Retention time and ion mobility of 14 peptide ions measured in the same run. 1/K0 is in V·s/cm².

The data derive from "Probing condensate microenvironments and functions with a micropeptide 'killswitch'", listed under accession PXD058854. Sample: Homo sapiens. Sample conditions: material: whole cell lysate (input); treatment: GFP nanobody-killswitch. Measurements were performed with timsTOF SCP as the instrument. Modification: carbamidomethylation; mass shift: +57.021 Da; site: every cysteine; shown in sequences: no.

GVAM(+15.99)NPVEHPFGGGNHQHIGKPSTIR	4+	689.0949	20.7	0.926
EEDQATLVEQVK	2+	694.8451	25.2	0.996
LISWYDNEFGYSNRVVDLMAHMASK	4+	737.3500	56.1	0.971
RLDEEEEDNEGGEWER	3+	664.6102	19.3	0.821
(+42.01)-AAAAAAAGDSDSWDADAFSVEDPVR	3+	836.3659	48.7	1.076
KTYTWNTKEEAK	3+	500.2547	13.6	0.820
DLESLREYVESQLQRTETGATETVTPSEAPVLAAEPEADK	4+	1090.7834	57.7	0.985
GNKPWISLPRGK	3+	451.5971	26.3	0.738
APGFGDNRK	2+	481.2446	11.4	0.838
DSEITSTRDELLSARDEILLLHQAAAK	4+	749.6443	46.6	0.999
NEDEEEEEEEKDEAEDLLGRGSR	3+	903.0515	31.0	1.035
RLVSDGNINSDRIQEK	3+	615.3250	17.5	0.893
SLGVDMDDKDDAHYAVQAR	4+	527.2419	25.8	0.869
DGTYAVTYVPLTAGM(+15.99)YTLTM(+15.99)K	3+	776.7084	46.9	1.013